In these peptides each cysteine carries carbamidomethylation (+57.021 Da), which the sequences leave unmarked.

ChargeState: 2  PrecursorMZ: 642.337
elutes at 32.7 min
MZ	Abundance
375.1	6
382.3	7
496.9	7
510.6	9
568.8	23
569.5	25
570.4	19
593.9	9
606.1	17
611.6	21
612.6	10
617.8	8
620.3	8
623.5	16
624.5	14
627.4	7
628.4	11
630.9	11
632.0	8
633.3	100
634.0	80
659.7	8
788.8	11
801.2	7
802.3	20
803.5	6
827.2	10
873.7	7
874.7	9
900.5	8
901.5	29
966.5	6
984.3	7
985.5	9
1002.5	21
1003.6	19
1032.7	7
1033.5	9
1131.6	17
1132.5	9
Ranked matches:
1. R[+6.0201]FEAEYVTEK[+6.0201] 98%
PTMs: a heavy SILAC label on R1 and a heavy SILAC label on K10
Elemental formula: C45[13C]12H86N14O19
Cleavages seen: 4 of 9
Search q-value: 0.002
Protein's organism: Mus musculus
Neutral mass: 1282.659 Da
Stretches of unproven order: R1-Y6
Ions assigned: y5-H2O (627.4) | y5-NH3 (628.4) | prec-H2O(2+) (633.3) | b6 (802.3) | b7 (901.5) | b8-NH3 (985.5) | b8 (1002.5) | b9 (1131.6) | b9 iso1 (1132.5)

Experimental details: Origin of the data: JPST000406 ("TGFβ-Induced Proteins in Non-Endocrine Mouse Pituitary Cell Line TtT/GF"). The material is from Mus musculus. Recorded for this sample: strain: TtT/GF; material: cultured cells; silac mix: vehicle (light) and SB431542 TGFβ receptor I inhibitor (heavy); fraction: fraction 5. Proteins were subjected to digestion with trypsin. Measurements were performed with LTQ Orbitrap as the instrument. Fragment m/z values are accurate only to about 0.5.